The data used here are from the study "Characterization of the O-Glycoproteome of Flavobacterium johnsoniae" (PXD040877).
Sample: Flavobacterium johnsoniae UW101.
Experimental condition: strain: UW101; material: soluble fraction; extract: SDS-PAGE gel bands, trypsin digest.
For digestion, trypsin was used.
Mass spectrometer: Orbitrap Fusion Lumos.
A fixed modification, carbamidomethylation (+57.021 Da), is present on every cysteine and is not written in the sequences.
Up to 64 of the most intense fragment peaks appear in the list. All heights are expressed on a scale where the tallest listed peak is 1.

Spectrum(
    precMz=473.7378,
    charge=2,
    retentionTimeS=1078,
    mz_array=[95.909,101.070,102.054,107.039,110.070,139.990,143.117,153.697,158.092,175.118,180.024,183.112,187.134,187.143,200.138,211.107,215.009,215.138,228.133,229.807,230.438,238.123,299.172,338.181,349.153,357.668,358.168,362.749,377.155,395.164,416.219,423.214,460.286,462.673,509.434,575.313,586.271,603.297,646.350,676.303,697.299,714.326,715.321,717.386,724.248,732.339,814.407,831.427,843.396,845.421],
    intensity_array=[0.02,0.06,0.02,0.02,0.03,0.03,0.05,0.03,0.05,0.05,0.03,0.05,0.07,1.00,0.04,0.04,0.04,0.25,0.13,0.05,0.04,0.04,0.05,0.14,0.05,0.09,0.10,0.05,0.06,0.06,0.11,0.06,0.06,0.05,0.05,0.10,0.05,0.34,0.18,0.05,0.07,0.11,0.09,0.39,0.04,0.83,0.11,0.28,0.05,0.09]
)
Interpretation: TLEQHYR (firm, 99%)
Modified residues: none
Molecular formula: C41H63N13O13
Precursor mass error: -6.1 ppm
Share of listed intensity explained: 56%
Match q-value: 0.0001
Annotation: 101.070 imm(Q), 102.054 imm(E), 110.070 imm(H), 158.092 y1-NH3, 175.118 y1, 187.143 a2, 215.138 b2, 338.181 y2, 357.668 y5-H2O²⁺, 377.155 internal-EQH-H2O, 395.164 internal-EQH, 423.214 y6²⁺, 586.271 y4-NH3, 603.297 y4, 714.326 y5-H2O, 732.339 y5, 845.421 y6